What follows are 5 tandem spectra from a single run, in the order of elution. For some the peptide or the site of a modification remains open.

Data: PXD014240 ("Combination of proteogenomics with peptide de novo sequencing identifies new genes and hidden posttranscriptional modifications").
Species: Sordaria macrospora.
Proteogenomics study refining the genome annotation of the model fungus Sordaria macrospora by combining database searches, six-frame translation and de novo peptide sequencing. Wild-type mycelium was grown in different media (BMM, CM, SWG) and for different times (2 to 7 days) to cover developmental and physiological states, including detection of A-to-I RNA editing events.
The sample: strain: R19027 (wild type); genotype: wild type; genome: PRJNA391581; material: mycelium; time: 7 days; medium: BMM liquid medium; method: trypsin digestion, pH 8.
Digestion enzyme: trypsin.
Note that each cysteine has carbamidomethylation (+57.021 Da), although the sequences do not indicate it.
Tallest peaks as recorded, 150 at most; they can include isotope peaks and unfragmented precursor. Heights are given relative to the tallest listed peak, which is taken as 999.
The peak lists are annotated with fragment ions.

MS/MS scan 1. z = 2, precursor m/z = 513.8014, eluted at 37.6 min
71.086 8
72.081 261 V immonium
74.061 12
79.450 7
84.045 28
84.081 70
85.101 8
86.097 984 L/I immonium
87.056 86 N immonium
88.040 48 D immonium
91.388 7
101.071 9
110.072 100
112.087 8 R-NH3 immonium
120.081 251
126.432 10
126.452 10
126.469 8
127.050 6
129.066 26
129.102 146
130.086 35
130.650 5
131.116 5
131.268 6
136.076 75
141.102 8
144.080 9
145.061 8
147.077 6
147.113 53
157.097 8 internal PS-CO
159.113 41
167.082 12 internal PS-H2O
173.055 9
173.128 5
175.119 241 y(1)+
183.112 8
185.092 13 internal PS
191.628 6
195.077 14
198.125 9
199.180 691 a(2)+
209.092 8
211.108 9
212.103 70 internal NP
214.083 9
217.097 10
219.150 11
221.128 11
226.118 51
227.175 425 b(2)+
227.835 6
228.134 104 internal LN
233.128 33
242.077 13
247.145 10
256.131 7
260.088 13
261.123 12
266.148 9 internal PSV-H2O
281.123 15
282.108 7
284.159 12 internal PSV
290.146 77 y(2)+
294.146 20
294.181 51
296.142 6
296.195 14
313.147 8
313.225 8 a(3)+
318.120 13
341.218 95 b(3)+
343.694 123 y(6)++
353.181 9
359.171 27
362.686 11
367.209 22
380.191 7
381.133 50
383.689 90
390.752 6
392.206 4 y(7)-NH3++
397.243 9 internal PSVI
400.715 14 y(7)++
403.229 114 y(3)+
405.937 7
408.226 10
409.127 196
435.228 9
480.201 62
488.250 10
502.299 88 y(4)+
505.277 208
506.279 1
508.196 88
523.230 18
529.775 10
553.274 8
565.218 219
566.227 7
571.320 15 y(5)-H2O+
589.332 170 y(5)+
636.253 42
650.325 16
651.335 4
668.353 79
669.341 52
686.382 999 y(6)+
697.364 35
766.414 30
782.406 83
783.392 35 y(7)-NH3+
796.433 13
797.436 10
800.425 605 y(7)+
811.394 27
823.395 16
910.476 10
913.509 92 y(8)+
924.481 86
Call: ILNPSVIDR - high

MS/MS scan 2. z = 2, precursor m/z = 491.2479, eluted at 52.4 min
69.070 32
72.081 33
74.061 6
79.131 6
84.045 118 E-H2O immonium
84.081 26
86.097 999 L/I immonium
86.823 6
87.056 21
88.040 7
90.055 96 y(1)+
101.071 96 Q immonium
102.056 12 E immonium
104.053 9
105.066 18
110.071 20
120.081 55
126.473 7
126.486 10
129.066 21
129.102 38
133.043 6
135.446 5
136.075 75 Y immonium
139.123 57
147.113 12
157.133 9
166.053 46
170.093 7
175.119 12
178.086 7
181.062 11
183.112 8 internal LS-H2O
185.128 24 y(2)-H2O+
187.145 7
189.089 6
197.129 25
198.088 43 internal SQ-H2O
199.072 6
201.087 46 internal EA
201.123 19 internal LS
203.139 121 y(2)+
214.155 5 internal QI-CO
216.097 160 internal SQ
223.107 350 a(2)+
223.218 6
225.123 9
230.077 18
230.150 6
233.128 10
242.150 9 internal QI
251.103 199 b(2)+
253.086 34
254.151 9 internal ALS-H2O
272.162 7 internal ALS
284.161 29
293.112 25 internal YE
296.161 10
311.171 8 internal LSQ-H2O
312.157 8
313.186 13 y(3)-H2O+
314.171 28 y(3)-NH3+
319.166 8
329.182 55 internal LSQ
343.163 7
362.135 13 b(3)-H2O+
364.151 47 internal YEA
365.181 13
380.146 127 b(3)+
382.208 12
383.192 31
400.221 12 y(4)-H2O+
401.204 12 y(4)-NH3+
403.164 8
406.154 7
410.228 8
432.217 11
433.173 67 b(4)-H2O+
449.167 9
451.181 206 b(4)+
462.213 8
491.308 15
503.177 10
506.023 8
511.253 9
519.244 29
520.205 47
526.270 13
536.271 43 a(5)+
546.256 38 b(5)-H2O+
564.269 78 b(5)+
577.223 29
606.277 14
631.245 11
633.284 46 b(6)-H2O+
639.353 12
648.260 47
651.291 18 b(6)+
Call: SYEALSQIA - high

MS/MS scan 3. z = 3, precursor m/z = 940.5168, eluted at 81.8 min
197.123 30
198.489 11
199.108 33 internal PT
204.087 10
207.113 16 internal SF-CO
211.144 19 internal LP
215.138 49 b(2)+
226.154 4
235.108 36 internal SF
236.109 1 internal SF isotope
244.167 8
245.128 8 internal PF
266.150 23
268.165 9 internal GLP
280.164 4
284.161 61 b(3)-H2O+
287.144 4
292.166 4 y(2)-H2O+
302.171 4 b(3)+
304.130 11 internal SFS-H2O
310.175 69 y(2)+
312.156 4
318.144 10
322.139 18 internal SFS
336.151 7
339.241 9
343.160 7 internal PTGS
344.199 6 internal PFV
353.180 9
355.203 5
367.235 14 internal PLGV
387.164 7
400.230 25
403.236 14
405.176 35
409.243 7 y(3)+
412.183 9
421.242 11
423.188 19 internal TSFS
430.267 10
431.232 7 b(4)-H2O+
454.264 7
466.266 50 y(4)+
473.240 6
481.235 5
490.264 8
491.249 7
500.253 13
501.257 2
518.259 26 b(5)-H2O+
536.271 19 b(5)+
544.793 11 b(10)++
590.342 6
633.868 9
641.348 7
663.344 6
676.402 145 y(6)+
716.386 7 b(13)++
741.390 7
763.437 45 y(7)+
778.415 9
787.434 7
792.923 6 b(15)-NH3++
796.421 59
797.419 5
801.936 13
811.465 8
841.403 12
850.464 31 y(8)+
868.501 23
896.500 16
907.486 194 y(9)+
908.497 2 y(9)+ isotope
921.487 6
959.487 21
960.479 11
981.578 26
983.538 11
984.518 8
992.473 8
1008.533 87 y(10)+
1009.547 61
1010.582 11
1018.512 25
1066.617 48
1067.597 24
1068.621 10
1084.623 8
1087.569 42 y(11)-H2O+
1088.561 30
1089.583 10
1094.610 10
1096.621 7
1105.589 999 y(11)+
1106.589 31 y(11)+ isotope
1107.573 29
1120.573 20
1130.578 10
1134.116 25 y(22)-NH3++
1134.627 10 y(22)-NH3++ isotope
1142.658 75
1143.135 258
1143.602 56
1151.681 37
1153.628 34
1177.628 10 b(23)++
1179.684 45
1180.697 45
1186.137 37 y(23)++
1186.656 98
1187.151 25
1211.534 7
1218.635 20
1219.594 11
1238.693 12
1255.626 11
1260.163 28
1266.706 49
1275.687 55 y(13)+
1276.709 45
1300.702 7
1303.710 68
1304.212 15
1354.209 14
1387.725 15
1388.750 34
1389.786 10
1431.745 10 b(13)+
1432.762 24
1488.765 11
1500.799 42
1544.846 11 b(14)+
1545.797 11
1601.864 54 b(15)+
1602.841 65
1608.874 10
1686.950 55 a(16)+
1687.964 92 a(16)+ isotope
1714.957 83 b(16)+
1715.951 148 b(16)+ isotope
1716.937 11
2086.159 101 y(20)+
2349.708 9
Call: ITSFSPTPTRPFVLGLPTGSSPLGVYK - medium

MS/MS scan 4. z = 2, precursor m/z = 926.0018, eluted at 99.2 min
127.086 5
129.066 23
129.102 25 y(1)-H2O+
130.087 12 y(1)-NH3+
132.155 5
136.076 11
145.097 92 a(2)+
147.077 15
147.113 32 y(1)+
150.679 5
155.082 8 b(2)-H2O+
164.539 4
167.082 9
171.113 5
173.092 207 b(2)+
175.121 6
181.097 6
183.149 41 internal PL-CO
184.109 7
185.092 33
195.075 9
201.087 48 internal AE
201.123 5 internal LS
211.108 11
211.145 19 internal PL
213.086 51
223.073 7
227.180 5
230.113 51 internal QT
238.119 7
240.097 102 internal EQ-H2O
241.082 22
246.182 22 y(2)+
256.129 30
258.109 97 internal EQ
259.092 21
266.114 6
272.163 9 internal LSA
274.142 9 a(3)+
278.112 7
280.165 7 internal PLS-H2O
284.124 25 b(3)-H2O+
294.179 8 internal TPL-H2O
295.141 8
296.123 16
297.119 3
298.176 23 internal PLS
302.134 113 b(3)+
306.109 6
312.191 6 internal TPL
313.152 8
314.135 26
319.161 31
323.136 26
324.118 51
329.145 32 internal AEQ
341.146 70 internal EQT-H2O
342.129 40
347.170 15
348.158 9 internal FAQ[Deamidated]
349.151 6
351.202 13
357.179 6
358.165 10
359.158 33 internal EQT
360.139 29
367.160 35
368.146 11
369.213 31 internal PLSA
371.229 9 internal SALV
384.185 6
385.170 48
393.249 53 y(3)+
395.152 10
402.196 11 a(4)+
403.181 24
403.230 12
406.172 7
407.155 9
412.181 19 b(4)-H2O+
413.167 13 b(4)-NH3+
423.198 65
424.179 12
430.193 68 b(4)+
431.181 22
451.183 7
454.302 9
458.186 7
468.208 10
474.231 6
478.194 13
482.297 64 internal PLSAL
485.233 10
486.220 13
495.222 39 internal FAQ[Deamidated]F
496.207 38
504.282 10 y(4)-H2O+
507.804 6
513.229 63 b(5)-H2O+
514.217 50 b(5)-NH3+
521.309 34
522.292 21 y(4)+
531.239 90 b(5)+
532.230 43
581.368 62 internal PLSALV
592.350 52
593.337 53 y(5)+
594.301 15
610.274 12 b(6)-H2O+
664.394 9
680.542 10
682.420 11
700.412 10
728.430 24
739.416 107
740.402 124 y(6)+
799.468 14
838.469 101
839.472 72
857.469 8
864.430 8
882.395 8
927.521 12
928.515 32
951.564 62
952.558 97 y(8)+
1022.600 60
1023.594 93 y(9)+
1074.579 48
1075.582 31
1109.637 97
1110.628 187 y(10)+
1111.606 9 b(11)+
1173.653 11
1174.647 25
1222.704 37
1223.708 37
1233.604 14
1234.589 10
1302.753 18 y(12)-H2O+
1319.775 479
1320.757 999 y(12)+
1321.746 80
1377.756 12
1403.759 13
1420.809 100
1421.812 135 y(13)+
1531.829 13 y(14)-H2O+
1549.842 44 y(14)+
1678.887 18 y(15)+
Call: TAEQTPLSALVFAQ[Deamidated]FVK - very low; alternatively TAEQTPLSALVFAQFVK picked at isotope +1 - very low

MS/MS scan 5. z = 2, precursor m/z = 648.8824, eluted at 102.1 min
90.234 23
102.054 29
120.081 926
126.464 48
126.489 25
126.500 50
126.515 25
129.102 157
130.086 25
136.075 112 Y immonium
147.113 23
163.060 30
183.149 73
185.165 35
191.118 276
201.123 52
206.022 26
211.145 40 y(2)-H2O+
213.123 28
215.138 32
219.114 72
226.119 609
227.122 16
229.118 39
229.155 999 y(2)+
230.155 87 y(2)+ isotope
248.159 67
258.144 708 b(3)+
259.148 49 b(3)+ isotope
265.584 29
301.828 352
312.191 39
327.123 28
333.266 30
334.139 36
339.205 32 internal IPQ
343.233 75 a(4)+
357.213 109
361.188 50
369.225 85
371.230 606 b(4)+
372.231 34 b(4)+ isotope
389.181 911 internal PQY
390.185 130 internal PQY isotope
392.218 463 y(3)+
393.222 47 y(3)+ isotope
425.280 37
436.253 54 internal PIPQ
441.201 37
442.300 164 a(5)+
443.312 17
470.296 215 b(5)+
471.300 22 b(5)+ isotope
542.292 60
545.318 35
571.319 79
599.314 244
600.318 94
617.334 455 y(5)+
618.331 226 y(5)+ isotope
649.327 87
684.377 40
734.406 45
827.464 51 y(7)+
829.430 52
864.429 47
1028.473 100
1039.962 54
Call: SGILVPIPQYPL - high